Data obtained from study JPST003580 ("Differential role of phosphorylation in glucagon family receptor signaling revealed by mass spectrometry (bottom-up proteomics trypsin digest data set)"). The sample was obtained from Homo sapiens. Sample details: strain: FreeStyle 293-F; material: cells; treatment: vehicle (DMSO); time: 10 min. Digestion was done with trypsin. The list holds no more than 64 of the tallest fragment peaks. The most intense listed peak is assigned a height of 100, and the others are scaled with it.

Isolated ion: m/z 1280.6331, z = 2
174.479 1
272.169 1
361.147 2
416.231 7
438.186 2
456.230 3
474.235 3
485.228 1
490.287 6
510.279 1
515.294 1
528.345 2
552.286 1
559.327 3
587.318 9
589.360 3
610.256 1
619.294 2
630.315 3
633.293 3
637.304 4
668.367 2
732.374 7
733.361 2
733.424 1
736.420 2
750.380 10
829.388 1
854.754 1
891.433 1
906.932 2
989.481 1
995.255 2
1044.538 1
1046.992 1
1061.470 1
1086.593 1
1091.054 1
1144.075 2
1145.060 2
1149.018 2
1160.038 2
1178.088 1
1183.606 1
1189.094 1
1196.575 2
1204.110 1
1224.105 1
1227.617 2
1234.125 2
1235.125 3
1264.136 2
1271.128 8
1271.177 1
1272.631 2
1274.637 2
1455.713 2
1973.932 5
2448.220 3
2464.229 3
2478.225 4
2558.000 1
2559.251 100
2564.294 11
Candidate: LC(cam)SIIYPEENEVTEFFVTLEK, 90%
Modified residues: carbamidomethylation on C2 | Elemental formula: C117H178N24O38S | Error: +2.4 ppm | Backbone bonds with an ion: 9 of 20 | Protein: E3 ubiquitin-protein ligase UBR4 (UBR4, Q5T4S7) | Neutral mass: 2559.252 Da | Order not fixed by the main ion series: S3-I4, P7-E9, N10-F15, T18-K21
What each peak is: 750.380 (b6), 587.318 (b5), 732.374 (b6-H2O), 490.287 (y4), 1973.932 (y16), 559.327 (a5), 456.230 (b4-H2O), 474.235 (b4), 589.360 (y5), 736.420 (y6), 1144.075 (y19(2+)), 1455.713 (y12), 1224.105 (y20(2+))